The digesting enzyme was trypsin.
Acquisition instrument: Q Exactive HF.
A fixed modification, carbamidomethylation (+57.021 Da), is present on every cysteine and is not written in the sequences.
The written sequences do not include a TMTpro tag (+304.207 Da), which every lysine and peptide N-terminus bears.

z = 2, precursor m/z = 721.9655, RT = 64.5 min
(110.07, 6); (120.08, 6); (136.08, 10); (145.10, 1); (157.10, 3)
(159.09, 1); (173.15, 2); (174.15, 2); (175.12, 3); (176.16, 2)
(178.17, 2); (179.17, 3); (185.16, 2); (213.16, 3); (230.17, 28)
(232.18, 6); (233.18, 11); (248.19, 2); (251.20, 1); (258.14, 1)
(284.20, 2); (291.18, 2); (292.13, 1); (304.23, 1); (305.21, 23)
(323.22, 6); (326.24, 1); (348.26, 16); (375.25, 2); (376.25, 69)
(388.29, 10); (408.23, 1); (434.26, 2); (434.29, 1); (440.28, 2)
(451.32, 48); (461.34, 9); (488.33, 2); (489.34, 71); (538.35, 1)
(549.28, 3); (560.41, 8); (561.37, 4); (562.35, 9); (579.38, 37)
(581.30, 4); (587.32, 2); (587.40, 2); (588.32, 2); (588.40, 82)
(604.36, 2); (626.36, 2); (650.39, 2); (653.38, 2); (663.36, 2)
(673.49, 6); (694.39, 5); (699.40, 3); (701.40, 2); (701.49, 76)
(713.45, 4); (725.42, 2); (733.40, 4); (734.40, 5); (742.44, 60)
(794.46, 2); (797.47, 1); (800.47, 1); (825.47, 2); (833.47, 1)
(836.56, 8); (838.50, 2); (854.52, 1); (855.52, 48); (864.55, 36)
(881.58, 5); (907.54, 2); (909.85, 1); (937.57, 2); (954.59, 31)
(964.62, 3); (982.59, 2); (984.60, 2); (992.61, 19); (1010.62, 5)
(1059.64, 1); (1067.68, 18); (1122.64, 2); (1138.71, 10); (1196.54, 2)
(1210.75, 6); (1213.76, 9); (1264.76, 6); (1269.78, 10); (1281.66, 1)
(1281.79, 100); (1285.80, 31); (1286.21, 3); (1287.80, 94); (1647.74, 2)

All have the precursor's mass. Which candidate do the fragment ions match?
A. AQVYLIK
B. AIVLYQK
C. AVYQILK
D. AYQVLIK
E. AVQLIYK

AIVLYQK (B).

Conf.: almost certain
Marked peaks: 451.32 = y1 +K, 579.38 = y2 +Q, 742.44 = y3 +Y, 855.52 = y4 +L, 954.59 = y5 +V, 1067.68 = y6 +I, 376.25 = b1 +A, 489.34 = b2 +I, 588.40 = b3 +V, 701.49 = b4 +L, 864.55 = b5 +Y, 992.61 = b6 +Q, 561.37 = y2-18, 562.35 = y2-17, 838.50 = y4-17, 937.57 = y5-17, 348.26 = a1, 461.34 = a2, 560.41 = a3, 673.49 = a4, 836.56 = a5, 964.62 = a6, 713.45 = precursor-17^2, 185.16 = internal-IV-28, 213.16 = internal-IV, 292.13 = internal-YQ, 326.24 = internal-IVL, 136.08 = Imm-Y, 305.21 = cleaved tag